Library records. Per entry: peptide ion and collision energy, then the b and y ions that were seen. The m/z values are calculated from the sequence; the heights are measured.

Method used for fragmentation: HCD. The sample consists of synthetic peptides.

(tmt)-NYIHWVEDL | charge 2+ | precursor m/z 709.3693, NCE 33
132.10 / 0.03 "y1+"
247.13 / 0.05 "y2+"
344.21 / 0.04 "b1+"
376.17 / 0.03 "y3+"
379.21 / 1.00 "b4++"
472.25 / 0.65 "b5++"
475.24 / 0.01 "y4+"
507.28 / 0.18 "b2+"
521.79 / 0.28 "b6++"
586.31 / 0.20 "b7++"
620.36 / 0.54 "b3+"
643.82 / 0.28 "b8++"
661.32 / 0.02 "y5+"
757.42 / 0.59 "b4+"
798.38 / 0.03 "y6+"
943.50 / 0.04 "b5+"
1042.57 / 0.02 "b6+"

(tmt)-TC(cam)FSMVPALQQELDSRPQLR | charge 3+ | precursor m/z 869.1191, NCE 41
175.12 / 0.57 "y1+"
257.16 / 0.04 "y4++"
288.20 / 0.06 "y2+"
331.22 / 0.19 "b1+"
335.21 / 0.02 "y5++"
378.73 / 0.76 "y6++"
416.26 / 0.02 "y3+"
436.24 / 0.02 "y7++"
491.25 / 0.27 "b2+"
492.78 / 0.05 "y8++"
513.31 / 0.56 "y4+"
638.32 / 0.22 "b3+"
669.42 / 0.04 "y5+"
725.35 / 0.77 "b4+"
741.90 / 0.03 "y12++"
756.45 / 0.32 "y6+"
825.95 / 0.16 "y14++"
856.39 / 1.00 "b5+"
871.47 / 0.03 "y7+"
875.48 / 0.03 "y15++"
955.46 / 0.68 "b6+"
984.52 / 0.06 "y17++"
1052.51 / 0.03 "b7+"
1095.55 / 0.04 "b17++"
1113.60 / 0.02 "y9+"
1123.55 / 0.14 "b8+"
1138.07 / 0.03 "y19++"
1236.63 / 0.04 "b9+"
1650.89 / 0.03 "y14+"

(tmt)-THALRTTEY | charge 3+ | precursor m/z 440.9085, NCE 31
182.08 / 0.61 "y1+"
234.64 / 0.45 "b2++"
270.16 / 0.10 "b3++"
326.70 / 0.03 "b4++"
331.22 / 0.20 "b1+"
404.75 / 0.12 "b5++"
455.28 / 0.07 "b6++"
468.28 / 0.42 "b2+"
495.75 / 0.02 "y8++"
505.80 / 0.36 "b7++"
539.31 / 0.15 "b3+"
570.32 / 1.00 "b8++"
652.40 / 0.06 "b4+"
669.32 / 0.15 "y5+"
782.40 / 0.39 "y6+"
853.44 / 0.37 "y7+"

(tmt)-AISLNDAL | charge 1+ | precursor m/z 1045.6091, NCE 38
301.21 / 1.00 "b1+"
414.29 / 0.53 "b2+"
501.32 / 0.62 "b3+"
614.41 / 0.13 "b4+"
728.45 / 0.10 "b5+"
843.48 / 0.31 "b6+"
914.51 / 0.05 "b7+"

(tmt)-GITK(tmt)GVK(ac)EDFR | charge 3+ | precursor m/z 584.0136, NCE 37
175.12 / 0.10 "y1+"
287.19 / 0.04 "b1+"
322.19 / 1.00 "y2+"
400.28 / 0.03 "b2+"
429.79 / 0.03 "b4++"
437.21 / 0.02 "y3+"
458.31 / 0.04 "b5++"
501.32 / 0.02 "b3+"
507.84 / 0.08 "b6++"
592.89 / 0.08 "b7++"
625.36 / 0.01 "y8++"
657.41 / 0.08 "b8++"
675.88 / 0.02 "y9++"
714.93 / 0.61 "b9++"
736.36 / 0.01 "y5+"
788.46 / 0.04 "b10++"
892.45 / 0.02 "y7+"

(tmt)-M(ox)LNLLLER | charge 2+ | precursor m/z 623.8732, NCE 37
175.12 / 1.00 "y1+"
304.16 / 0.06 "y2+"
377.21 / 0.08 "b1+"
417.25 / 0.06 "y3+"
490.29 / 0.03 "b2+"
530.33 / 0.06 "y4+"
604.33 / 0.11 "b3+"
643.41 / 0.07 "y5+"
717.42 / 0.18 "b4+"
757.46 / 0.17 "y6+"
830.50 / 0.14 "b5+"
870.54 / 0.28 "y7+"
943.58 / 0.03 "b6+"
1072.63 / 0.03 "b7+"

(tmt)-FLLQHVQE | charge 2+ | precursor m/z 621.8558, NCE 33
276.12 / 0.14 "y2+"
375.19 / 0.05 "y3+"
377.24 / 0.05 "b1+"
434.77 / 1.00 "b5++"
484.30 / 0.35 "b6++"
490.32 / 0.10 "b2+"
512.25 / 0.07 "y4+"
548.33 / 0.30 "b7++"
603.41 / 0.21 "b3+"
640.30 / 0.01 "y5+"
731.47 / 0.93 "b4+"
868.52 / 0.28 "b5+"
967.59 / 0.11 "b6+"

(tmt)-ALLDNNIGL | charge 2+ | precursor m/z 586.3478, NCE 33
132.10 / 0.05 "y1+"
189.12 / 0.10 "y2+"
301.21 / 0.05 "b1+"
302.21 / 0.04 "y3+"
414.29 / 0.27 "b2+"
527.38 / 0.36 "b3+"
642.40 / 0.30 "b4+"
756.45 / 0.44 "b5+"
870.49 / 1.00 "b6+"
871.49 / 0.53 "y8+"
983.57 / 0.03 "b7+"
1040.59 / 0.02 "b8+"

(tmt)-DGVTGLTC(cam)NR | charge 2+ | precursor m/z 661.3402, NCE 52
175.12 / 0.97 "y1+"
289.16 / 0.20 "y2+"
345.20 / 0.93 "b1+"
402.22 / 1.00 "b2+"
449.19 / 0.10 "y3+"
501.29 / 0.49 "b3+"
550.24 / 0.05 "y4+"
602.33 / 0.27 "b4+"
659.36 / 0.58 "b5+"
663.32 / 0.02 "y5+"
720.35 / 0.03 "y6+"
772.44 / 0.06 "b6+"
821.39 / 0.02 "y7+"
977.48 / 0.07 "y9+"

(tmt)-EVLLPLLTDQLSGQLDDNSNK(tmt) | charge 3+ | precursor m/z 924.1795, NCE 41
359.21 / 0.17 "b1+"
376.28 / 0.16 "y1+"
458.28 / 0.31 "b2+"
490.32 / 0.13 "y2+"
571.37 / 0.71 "b3+"
577.35 / 0.10 "y3+"
684.45 / 1.00 "b4+"
691.39 / 0.14 "y4+"
781.50 / 0.05 "b5+"
806.42 / 0.09 "y5+"
894.59 / 0.29 "b6+"
921.45 / 0.11 "y6+"
1007.67 / 0.04 "b7+"
1034.53 / 0.05 "y7+"
1219.61 / 0.02 "y9+"
1306.64 / 0.02 "y10+"